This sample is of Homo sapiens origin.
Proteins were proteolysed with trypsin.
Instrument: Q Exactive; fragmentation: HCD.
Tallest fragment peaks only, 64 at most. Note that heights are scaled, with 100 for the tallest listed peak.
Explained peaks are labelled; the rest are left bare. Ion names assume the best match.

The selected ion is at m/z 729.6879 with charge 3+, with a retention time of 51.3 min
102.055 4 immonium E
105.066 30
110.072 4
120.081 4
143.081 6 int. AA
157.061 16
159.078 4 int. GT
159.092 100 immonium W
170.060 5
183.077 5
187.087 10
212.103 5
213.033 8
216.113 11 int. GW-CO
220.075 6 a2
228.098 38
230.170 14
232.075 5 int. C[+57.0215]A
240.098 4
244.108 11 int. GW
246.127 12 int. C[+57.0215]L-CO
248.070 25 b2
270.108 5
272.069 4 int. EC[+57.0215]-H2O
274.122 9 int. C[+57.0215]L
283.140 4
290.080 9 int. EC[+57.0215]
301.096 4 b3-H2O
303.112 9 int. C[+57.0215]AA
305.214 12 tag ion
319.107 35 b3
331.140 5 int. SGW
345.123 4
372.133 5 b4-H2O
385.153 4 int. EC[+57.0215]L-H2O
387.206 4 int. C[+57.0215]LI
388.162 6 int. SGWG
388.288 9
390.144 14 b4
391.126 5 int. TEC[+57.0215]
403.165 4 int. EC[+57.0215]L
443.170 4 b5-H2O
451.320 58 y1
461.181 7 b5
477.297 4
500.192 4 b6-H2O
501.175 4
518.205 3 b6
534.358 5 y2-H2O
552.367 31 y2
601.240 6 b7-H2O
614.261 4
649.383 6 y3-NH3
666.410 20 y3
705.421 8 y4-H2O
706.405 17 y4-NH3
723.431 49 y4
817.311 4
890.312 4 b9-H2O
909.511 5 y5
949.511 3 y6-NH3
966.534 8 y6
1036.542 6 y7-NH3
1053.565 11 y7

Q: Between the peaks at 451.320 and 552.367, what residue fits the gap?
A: The gap amounts to 101.047; the matching residue is threonine (T) at residue mass 101.048.

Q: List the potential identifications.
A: SC[+57.0215]AAAGTEC[+57.0215]LISGWGNTK[+304.2071]
Assignment confidence: 99%

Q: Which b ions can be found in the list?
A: b2, b3, b4, b5 and b6.